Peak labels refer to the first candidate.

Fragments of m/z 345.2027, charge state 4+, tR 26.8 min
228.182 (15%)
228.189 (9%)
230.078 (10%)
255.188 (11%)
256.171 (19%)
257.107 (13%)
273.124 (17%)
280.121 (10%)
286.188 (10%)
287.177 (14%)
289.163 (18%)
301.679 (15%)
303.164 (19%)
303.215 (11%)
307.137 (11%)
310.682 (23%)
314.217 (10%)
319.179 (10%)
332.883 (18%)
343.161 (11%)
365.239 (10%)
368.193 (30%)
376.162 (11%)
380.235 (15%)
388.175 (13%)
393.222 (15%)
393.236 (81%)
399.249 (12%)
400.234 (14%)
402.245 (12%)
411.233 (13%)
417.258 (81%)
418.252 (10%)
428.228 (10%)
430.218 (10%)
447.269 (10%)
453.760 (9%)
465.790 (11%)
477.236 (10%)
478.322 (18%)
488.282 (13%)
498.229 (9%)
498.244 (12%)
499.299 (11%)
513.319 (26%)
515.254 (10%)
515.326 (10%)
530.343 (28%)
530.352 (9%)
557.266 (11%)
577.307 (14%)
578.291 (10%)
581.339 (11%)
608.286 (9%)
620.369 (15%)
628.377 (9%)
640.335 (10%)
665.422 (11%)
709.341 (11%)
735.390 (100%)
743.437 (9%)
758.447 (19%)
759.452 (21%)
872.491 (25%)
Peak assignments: y2 (303.215), y3 (417.258), y4 (530.343), y6 (758.447), y7 (872.491), b3 (393.236), b5 (620.369), b5^2+ (310.682), b6 (735.390), b6^2+ (368.193), b10^3+ (411.233), y2-NH3 (286.188), y3-H2O (399.249), y3-NH3 (400.234), y4-NH3 (513.319), b5-H2O^2+ (301.679), a2 (228.182), a3 (365.239), internal-ND (230.078), internal-IND (343.161)
Ranked matches:
1. RVHINDLINRK 0.90
Modified residues: none
Elemental formula: C59H104N22O16
Calculated monoisotopic mass: 1376.8001 Da
Error: -13.3 ppm
Bonds covered: 8 of 10
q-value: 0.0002
Organism: Candidatus Lokiarchaeum
Observed mass: 1376.782 Da

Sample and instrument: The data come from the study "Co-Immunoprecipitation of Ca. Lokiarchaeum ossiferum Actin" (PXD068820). organism=Candidatus Lokiarchaeum ossiferum. Experimental condition: material: formaldehyde-crosslinked cell lysate; treatment: IgG beads (control); extract: immunoprecipitation, on-bead digest. Cleavage enzyme: trypsin. Mass spectrometer: timsTOF HT.